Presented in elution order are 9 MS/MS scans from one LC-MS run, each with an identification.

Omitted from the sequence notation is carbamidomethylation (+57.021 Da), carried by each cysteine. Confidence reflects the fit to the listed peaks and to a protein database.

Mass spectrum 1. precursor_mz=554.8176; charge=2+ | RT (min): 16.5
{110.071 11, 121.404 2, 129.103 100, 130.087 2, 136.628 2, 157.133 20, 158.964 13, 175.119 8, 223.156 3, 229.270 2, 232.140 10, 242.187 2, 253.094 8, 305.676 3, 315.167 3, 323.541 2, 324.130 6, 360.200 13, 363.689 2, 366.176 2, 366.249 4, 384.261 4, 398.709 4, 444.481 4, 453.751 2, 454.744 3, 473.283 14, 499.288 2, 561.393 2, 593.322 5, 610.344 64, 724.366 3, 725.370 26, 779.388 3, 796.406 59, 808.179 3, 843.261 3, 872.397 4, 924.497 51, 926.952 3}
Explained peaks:
610.34  y5
796.41  y7
924.50  y8
725.37  y6
157.13  a2
473.28  y4
360.20  y3
110.07  immonium H
232.14  y2
175.12  y1
253.09  internal DH
324.13  internal ADH
593.32  y5-NH3
366.25  b4-H2O
398.71  y7++
384.26  b4
315.17  internal KAD
779.39  y7-NH3
305.68  y5++
499.29  b5
453.75  y8-H2O++
242.19  internal LK
366.18  internal DHL
Best candidate: ALKADHLQGR (confidence 99%)
Modifications: none
Measured neutral mass: 1107.621 Da

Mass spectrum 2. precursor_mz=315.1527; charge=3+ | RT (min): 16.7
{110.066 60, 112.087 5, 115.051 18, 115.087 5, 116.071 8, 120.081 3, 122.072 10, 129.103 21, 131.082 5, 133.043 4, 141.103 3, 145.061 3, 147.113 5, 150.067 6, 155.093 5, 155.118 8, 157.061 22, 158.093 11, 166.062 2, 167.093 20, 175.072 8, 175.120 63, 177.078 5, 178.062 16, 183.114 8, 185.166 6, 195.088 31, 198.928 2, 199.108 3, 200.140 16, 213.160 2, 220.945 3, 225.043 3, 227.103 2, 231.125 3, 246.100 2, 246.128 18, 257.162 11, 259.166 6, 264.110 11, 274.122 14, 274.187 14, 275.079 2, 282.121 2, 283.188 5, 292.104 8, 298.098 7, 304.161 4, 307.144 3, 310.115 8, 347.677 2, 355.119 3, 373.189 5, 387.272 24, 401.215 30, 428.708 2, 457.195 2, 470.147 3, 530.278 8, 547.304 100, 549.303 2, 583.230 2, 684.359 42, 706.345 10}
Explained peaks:
547.30  y4
175.12  y1
684.36  y5
387.27  y3
274.19  y2
257.16  y2-NH3
158.09  y1-NH3
175.07  a2
310.12  internal DGH
530.28  y4-NH3
373.19  internal CLV
112.09  immonium R-NH3
133.04  immonium C(cam)
355.12  internal GHC
470.15  internal DGHC
428.71  y7++
Best candidate: SDGHCLVR (confidence 99%)
Modifications: only the fixed ones
Measured neutral mass: 942.436 Da

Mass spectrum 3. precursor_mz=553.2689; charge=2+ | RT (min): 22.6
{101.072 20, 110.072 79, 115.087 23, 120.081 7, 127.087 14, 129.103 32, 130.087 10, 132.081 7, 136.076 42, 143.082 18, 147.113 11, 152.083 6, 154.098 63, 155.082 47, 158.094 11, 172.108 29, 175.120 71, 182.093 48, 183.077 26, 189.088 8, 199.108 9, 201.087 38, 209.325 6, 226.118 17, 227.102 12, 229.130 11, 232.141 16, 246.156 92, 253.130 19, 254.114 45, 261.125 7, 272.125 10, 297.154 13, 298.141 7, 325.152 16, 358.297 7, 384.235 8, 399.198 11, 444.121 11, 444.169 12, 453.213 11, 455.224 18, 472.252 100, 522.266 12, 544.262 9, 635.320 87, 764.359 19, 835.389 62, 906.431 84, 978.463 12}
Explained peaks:
472.25  y4
246.16  y2
635.32  y5
906.43  y8
175.12  y1
835.39  y7
182.09  b2-H2O
254.11  b3-NH3
136.08  immonium Y
201.09  internal AE
172.11  a2
183.08  b2-NH3
115.09  internal AA-CO
101.07  a1
253.13  b3-H2O
764.36  y6
455.22  y4-NH3
143.08  internal AA
325.15  b4-NH3
227.10  internal PE
158.09  y1-NH3
453.21  b5-H2O
229.13  y2-NH3
272.13  internal AAE
544.26  precursor-H2O++
199.11  internal PE-CO
261.13  internal YP
298.14  internal PEA
Best candidate: QAAAEYPEAR (confidence 99%)
Modifications: none
Measured neutral mass: 1104.523 Da

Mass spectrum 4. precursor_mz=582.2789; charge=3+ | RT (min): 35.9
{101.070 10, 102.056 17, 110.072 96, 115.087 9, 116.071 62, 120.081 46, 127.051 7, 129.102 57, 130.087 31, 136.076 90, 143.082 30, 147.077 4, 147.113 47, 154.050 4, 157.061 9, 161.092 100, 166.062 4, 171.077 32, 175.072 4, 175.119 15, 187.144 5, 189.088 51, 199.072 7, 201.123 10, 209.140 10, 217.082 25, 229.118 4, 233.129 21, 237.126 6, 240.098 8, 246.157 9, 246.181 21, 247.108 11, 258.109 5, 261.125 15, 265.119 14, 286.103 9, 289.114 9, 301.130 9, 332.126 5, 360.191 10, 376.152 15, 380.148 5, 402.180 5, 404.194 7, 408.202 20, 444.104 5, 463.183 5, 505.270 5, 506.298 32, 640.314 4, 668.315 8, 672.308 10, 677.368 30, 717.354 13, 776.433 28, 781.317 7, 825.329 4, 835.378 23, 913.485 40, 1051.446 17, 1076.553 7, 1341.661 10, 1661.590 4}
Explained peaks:
161.09  a2
110.07  immonium H
136.08  immonium Y
129.10  y1-H2O
189.09  b2
147.11  y1
913.49  y8
506.30  y4
171.08  b2-H2O
130.09  y1-NH3
677.37  y6
776.43  y7
217.08  internal SE
246.18  y2
233.13  internal PY-CO
408.20  internal HVGN
102.06  immonium E
261.13  internal PY
265.12  internal YT
247.11  internal YT-H2O
360.19  internal PYV
301.13  internal YH
157.06  internal SS-H2O
199.07  internal SE-H2O
1076.55  y9
402.18  internal TYH
258.11  b3-H2O
380.15  internal SEY
175.07  internal SS
147.08  internal SS-CO
Best candidate: TSSEYTYHVGNPYVK (confidence 99%)
Modifications: none
Measured neutral mass: 1743.815 Da

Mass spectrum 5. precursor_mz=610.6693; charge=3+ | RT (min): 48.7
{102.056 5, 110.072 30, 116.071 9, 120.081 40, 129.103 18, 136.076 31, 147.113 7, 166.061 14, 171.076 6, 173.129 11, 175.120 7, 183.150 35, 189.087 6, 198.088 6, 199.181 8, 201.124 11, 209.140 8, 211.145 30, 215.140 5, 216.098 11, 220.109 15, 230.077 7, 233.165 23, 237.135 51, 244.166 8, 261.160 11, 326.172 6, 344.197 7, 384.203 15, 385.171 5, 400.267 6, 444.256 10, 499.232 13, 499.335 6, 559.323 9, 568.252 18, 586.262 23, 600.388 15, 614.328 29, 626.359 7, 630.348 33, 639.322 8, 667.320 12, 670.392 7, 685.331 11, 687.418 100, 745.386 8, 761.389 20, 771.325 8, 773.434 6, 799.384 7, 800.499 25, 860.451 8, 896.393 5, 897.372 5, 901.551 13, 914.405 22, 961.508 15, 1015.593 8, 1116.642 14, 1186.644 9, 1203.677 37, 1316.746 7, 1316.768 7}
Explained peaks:
120.08  immonium F
614.33  y5
1186.64  y10-H2O
626.36  b6
175.12  y1
773.43  b7
102.06  immonium E
Best candidate: GIRGELFTTQIPVENR (confidence 90%)
Modifications: none
Measured neutral mass: 1828.986 Da
Probable second peptide in the scan: VHFDSVNDPLISTNTISTVRPK, 4+, precursor 610.83. Ions: y1 147.11, b2 237.14, y2 244.17, b3 384.20, y3 400.27, b4 499.23, y4 499.34, b5 586.26, b6 685.33, y6 687.42, y7 800.50, y8 901.55, b8 914.41, y9 1015.59, y10 1116.64, y11 1203.68, y12 1316.75

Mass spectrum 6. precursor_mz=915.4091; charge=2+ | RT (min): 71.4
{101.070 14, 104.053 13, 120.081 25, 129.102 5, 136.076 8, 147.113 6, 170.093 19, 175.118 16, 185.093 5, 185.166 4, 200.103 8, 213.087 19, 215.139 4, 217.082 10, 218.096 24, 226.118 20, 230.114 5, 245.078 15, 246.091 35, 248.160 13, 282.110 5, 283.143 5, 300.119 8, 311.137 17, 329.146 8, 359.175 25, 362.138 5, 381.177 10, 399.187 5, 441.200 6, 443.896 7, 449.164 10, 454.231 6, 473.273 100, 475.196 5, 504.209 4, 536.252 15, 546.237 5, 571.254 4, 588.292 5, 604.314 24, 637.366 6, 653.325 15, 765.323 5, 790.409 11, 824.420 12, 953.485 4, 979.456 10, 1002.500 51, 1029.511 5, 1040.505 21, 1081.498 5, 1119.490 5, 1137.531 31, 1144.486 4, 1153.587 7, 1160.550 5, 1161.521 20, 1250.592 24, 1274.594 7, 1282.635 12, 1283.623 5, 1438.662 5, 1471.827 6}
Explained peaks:
1137.53  y10
120.08  immonium F
1250.59  y11
1161.52  b11-H2O
175.12  y1
536.25  y4
245.08  b2
104.05  immonium M
449.16  b4
217.08  a2
979.46  y8
765.32  y6
362.14  internal MTE
1438.66  y13
1119.49  y10-H2O
Best candidate: DEFGMLGTTINDMTER (confidence 99%)
Modifications: none
Measured neutral mass: 1828.804 Da
Probable second peptide in the scan: NMITGAAQMDGAILVVSAPDSVMPQTK, 3+, precursor 915.79. Ions: y1 147.11, b2 246.09, y2 248.16, b3 359.18, y4 473.27, y5 604.31, y9 1002.50, b13 1274.59

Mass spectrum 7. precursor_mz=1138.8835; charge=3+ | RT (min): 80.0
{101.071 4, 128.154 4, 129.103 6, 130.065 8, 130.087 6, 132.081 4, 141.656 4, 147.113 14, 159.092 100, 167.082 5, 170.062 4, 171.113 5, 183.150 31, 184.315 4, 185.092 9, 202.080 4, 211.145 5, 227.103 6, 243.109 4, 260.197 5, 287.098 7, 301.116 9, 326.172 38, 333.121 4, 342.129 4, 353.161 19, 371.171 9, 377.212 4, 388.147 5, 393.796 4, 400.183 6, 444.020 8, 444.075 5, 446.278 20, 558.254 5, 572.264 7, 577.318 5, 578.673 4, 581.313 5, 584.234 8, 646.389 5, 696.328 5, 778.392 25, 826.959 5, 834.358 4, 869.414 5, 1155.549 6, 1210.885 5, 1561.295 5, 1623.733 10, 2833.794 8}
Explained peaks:
159.09  immonium W
326.17  internal PID
183.15  internal PI-CO
778.39  y6
446.28  y3
353.16  internal PSW-H2O
147.11  y1
1623.73  y13
185.09  internal PS
371.17  internal PSW
584.23  internal PENQD
287.10  internal DGN
227.10  internal PE
400.18  internal DGNI
1155.55  y9
129.10  y1-H2O
130.09  y1-NH3
167.08  internal PS-H2O
388.15  internal TDGN
171.11  b2
577.32  y4
558.25  b6
260.20  y2
211.15  internal PI
101.07  immonium Q
342.13  internal DPE
202.08  internal SN
243.11  internal NQ
333.12  internal SNM
Best candidate: VATDGNINTPIPSWPIDPENQDYVSNMWIK (confidence 90%)
Modifications: none
Measured neutral mass: 3413.629 Da

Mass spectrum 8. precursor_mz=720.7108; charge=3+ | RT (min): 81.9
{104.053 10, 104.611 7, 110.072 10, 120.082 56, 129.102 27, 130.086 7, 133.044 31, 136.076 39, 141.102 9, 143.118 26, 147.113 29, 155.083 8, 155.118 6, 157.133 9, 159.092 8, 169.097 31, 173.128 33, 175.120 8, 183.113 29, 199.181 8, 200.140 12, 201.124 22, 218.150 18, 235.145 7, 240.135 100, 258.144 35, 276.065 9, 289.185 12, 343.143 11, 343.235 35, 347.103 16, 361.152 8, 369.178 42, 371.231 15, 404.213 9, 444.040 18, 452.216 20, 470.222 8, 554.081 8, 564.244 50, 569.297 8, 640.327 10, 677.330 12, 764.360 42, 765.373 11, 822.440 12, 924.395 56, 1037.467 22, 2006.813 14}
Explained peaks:
240.14  b3-H2O
924.40  y8
564.24  y5
369.18  internal PAAE
764.36  y7
343.24  a4
258.14  b3
173.13  a2
169.10  internal PA
133.04  immonium C(cam)
147.11  y1
183.11  b2-H2O
129.10  y1-H2O
1037.47  y9
201.12  b2
218.15  y2
347.10  internal CDA
371.23  b4
200.14  y2-H2O
289.19  y3
677.33  y6
822.44  b9-H2O
343.14  internal LCS-H2O
404.21  y4
276.07  internal CD
141.10  internal PA-CO
569.30  internal PAAETV
470.22  internal PAAET
361.15  internal LCS
130.09  y1-NH3
Best candidate: LSGIPAAETVALLCSICDAAK (confidence 99%)
Modifications: only the fixed ones
Measured neutral mass: 2159.111 Da

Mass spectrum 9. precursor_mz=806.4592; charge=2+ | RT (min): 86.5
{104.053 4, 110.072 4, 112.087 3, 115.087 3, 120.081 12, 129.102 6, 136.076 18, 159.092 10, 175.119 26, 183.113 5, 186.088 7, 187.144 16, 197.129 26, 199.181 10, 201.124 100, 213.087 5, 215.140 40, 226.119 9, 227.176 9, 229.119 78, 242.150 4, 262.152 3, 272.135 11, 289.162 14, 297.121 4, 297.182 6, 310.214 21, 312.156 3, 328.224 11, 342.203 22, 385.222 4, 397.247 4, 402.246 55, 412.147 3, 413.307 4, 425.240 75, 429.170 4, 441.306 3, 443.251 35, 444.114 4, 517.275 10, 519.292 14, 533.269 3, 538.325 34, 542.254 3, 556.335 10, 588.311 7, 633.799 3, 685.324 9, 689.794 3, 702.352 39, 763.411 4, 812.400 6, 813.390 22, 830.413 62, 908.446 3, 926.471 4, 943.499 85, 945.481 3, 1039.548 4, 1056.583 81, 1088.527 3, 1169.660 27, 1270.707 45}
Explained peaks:
201.12  a2
943.50  y8
1056.58  y9
229.12  b2
425.24  b4-H2O
830.41  y7
402.25  y3
1270.71  y11
215.14  internal IT
702.35  y6
443.25  b4
538.33  b5-H2O
1169.66  y10
197.13  internal IT-H2O
175.12  y1
342.20  b3
813.39  y7-NH3
310.21  internal IIT-H2O
187.14  internal IT-CO
289.16  y2
328.22  internal IIT
272.14  y2-NH3
199.18  internal II-CO
517.28  y4
556.34  b5
227.18  internal II
685.32  y6-NH3
588.31  y5
186.09  internal NA
812.40  y7-H2O
1039.55  y9-NH3
926.47  y8-NH3
242.15  internal IQ
385.22  y3-NH3
429.17  internal QNAD
441.31  internal IITL
112.09  immonium R-NH3
Best candidate: DIITLLIQNADINR (confidence 99%)
Modifications: none
Measured neutral mass: 1610.904 Da

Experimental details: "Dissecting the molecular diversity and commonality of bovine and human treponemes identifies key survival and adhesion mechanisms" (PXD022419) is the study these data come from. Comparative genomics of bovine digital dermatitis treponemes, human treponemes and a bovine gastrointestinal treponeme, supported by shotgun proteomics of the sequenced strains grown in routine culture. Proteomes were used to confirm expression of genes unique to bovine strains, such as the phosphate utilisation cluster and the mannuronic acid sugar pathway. Conditions of this sample: material: cell pellet. The enzyme used for digestion was trypsin. Instrument | Q Exactive.